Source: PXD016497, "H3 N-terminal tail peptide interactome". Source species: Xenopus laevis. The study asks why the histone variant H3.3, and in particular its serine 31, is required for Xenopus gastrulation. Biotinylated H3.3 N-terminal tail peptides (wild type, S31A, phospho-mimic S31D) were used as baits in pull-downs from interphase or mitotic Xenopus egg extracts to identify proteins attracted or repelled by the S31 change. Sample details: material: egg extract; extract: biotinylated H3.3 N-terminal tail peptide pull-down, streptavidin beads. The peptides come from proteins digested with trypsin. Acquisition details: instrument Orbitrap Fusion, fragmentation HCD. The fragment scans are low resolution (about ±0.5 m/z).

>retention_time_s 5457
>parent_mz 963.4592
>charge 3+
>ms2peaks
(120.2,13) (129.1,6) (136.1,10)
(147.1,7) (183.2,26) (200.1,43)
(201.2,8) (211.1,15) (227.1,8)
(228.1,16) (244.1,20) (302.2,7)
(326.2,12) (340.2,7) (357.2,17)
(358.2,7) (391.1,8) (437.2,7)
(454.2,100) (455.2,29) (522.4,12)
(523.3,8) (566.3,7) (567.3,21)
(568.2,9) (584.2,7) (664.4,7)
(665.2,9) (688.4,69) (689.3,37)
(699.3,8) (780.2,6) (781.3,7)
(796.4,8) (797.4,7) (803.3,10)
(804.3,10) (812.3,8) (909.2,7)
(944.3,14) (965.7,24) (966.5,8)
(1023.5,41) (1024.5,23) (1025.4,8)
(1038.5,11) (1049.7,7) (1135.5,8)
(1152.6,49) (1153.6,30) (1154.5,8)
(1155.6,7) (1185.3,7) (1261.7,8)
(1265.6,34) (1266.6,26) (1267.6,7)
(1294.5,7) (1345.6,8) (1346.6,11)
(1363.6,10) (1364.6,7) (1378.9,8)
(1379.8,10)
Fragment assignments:
- y1, 147.1
- y4, 454.2
- y6, 688.4
- y9, 1023.5
- y10, 1152.6
- y11, 1265.6
- y18++, 1038.5
- b2, 228.1
- b5, 584.2
- b6, 699.3
- b12, 1363.6
- y1-H2O, 129.1
- y4-NH3, 437.2
- y10-NH3, 1135.5
- b2-NH3, 211.1
- b5-H2O, 566.3
- b7-H2O, 796.4
- b8-NH3, 944.3
- a2, 200.1
- y3 or b3, 357.2
- b5-NH3 or b10++, 567.3
- y7 or b14-H2O++, 803.3
- immonium F, 120.2
- immonium Y, 136.1
- y4 13C, 455.2
- y6 13C, 689.3
- y9 13C, 1024.5
- y10 13C, 1153.6
- b12 13C, 1364.6
Shortlist: {"QVENIDDFTADDFLIEGYDPHPPIK": "firm"}
Modifications: none; Elemental formula: C131H190N30O44; Theoretical neutral mass: 2887.3552 Da; Mass error: +0.2 ppm; Intensity explained: 66%; Bonds covered: 11 of 24; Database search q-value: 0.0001; Species: Xenopus laevis; Order not fixed by the main ion series: Q1-V2, E3-I5, F8-D12, F13-L14, G17-D19, P20-H21, P22-I24